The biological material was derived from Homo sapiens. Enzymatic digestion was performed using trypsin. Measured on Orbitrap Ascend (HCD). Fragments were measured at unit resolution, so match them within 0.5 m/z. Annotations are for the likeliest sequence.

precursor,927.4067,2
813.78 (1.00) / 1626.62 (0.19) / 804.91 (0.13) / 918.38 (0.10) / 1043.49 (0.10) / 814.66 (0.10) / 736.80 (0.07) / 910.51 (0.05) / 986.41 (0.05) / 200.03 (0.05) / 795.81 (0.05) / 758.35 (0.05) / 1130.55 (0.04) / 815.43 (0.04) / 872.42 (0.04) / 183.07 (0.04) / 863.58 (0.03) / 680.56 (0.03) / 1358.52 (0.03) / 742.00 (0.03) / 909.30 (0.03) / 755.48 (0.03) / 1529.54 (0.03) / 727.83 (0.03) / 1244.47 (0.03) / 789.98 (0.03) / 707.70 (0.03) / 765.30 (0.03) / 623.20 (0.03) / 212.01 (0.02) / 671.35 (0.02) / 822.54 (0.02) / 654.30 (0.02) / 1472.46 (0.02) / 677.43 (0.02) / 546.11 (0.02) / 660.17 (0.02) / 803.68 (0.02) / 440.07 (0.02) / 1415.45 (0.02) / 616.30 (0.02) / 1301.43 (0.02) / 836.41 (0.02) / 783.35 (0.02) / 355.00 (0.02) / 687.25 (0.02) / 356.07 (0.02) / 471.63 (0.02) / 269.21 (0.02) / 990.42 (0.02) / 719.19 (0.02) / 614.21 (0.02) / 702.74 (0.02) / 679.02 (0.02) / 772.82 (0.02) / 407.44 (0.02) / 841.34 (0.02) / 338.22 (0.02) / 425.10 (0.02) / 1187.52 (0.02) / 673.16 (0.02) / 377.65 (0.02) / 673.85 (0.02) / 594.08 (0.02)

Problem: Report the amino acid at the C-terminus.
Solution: R, that is, arginine.

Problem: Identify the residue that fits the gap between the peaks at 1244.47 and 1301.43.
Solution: That is a gap of 56.96, so it matches glycine (G) (residue mass 57.02).

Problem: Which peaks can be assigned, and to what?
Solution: 671.35 (y9); 758.35 (y10); 872.42 (y12); 986.41 (y14); 1043.49 (y15); 1130.55 (y16); 1244.47 (y18); 1301.43 (y19); 1358.52 (y20); 1415.45 (y21); 1472.46 (y22); 736.80 (y22²⁺); 1529.54 (y23); 765.30 (y23²⁺); 1626.62 (y24); 813.78 (y24²⁺); 863.58 (y25²⁺); 338.22 (y4-H2O); 654.30 (y9-NH3); 727.83 (y22-H2O²⁺); 804.91 (y24-H2O²⁺); 200.03 (a2); 783.35 (a11); 918.38 (parent-H2O²⁺)

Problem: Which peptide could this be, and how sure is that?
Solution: QVPGGGGGGGSGGGGGSGGGGSGGGR(+10.01) - 99%

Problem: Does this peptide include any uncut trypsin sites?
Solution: Missed cleavages: none.

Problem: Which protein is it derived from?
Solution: Signal recognition particle subunit SRP68 (SRP68, Q9UHB9), residues 6 to 31.